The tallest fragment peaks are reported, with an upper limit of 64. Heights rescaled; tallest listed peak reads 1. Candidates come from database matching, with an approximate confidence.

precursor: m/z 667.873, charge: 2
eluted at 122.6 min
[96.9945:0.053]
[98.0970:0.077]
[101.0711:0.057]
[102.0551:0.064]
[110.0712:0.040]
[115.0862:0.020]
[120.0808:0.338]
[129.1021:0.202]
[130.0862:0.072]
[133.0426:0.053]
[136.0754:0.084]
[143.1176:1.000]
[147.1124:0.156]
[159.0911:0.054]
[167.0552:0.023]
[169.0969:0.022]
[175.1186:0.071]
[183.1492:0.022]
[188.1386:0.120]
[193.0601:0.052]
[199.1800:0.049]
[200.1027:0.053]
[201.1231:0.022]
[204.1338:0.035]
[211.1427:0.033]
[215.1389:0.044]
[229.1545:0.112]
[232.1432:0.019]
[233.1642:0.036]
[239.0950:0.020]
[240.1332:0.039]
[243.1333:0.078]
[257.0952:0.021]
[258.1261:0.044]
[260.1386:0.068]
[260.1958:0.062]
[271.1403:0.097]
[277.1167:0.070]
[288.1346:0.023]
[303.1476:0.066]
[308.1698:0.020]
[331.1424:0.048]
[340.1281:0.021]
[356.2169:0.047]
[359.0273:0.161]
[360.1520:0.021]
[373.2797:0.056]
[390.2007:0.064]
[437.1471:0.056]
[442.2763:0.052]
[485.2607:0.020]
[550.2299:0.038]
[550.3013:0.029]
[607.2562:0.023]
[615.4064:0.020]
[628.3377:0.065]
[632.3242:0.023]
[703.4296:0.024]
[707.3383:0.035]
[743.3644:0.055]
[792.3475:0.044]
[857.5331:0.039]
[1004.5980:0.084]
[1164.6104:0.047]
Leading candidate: [Carbamidomethyl]-IC[Carbamidomethyl]FELLELLK (75%); else another sequence or form (25%)
Measured neutral mass: 1333.731 Da
What each peak is:
y1	147.1124
y2	260.1958
y3	373.2797
y5	615.4064
y7	857.5331
y8	1004.5980
b2	331.1424
b4	607.2562
y1-H2O	129.1021
y1-NH3	130.0862
a1	143.1176
a2	303.1476
internal EL-CO	215.1389
internal EL	243.1333
internal FE	277.1167
internal ELL	356.2169
internal FEL	390.2007
internal C[Carbamidomethyl]FE	437.1471
internal ELLE	485.2607
internal C[Carbamidomethyl]FEL	550.2299
immonium E	102.0551
immonium F	120.0808
immonium C(cam)	133.0426

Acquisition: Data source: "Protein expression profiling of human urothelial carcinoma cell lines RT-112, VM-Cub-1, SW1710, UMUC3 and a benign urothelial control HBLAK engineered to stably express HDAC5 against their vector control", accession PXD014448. The sample comes from Homo sapiens. The sample: strain: UM-UC-3; material: cultured cells; genotype: HDAC5 overexpression (lentiviral); health: urothelial carcinoma; medium: DMEM GlutaMAX with 10% fetal calf serum. Enzyme used for proteolysis: trypsin. Measured on Q Exactive (HCD).